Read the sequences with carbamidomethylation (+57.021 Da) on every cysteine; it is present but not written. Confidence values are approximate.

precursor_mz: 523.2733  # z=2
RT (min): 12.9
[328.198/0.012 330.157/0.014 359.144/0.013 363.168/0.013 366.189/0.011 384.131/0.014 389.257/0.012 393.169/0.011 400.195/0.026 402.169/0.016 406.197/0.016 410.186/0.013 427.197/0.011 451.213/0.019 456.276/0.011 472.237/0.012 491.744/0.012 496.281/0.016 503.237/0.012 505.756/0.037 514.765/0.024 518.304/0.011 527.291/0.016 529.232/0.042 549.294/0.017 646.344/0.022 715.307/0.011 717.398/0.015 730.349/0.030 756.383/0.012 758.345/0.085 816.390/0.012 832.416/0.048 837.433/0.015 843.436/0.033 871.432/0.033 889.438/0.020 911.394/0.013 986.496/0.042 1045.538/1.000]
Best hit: GRDAEQTLR [99%]
PTMs: none | Monoisotopic mass: 1044.5312 Da | Precursor error: +0.8 ppm | Explained intensity: 76% | From protein: FecR family protein (CCNA_00595, A0A0H3C798) | Protein positions: 217-225 | Species: Caulobacter vibrioides | Order not fixed by the main ion series: G1-R2
Peak assignments: 389.257 y3, 400.195 b4, 514.765 precursor-NH3 2+, 529.232 b5, 646.344 y5, 717.398 y6, 730.349 a7, 758.345 b7, 832.416 y7, 843.436 a8, 871.432 b8, 1045.538 precursor

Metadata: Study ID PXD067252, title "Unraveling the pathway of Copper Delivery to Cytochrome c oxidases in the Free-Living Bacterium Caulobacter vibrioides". Organism: Caulobacter vibrioides NA1000. The sample: strain: NA1000; material: whole cells. The digest was prepared with trypsin. Spectra were acquired on timsTOF Pro.